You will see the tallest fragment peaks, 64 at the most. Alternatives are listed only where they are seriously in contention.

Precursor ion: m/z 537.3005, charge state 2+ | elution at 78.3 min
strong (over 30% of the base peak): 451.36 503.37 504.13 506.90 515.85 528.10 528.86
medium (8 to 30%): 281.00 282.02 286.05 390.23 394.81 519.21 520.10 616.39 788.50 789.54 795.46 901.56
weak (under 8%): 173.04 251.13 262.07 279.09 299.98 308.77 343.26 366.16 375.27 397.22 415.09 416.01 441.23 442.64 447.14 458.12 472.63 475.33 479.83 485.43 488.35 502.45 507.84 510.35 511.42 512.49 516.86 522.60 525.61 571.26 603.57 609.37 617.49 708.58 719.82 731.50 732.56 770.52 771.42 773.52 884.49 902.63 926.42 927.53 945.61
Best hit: [Carbamyl]-ELGDIISRK
ID confidence: fairly confident
Elemental formula: C45H80N14O16; Monoisotopic mass: 1072.5877 Da; Precursor mass error: -1.1 ppm; Cleavages seen: 7 of 8; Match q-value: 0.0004; From protein: Ribosome-binding factor A (rbfA, P32731); Position in protein: 15-23; Stretches of unproven order: S7-R8
Fragment matches: 173.04 b(1); 286.05 b(2); 308.77 y(5)^2; 343.26 b(3); 390.23 y(3); 394.81 y(7)^2; 451.36 y(8)^2; 458.12 b(4); 503.37 y(4); 528.10 precursor-H2O^2; 571.26 b(5); 616.39 y(5); 617.49 y(5) iso1; 731.50 y(6); 732.56 y(6) iso1; 770.52 y(7)-H2O; 788.50 y(7); 789.54 y(7) iso1; 884.49 y(8)-NH3; 901.56 y(8); 902.63 y(8) iso1; 927.53 b(8)

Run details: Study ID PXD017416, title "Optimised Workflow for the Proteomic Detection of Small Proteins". Organism: Bacillus subtilis subsp. subtilis str. 168. Conditions of this sample: strain: 168 trp+; material: cells; extract: Lys-C digest; method: LTQ Orbitrap Elite, CID. Fragmentation type: CID. Low-resolution MS/MS; allow 0.5 m/z on fragment masses.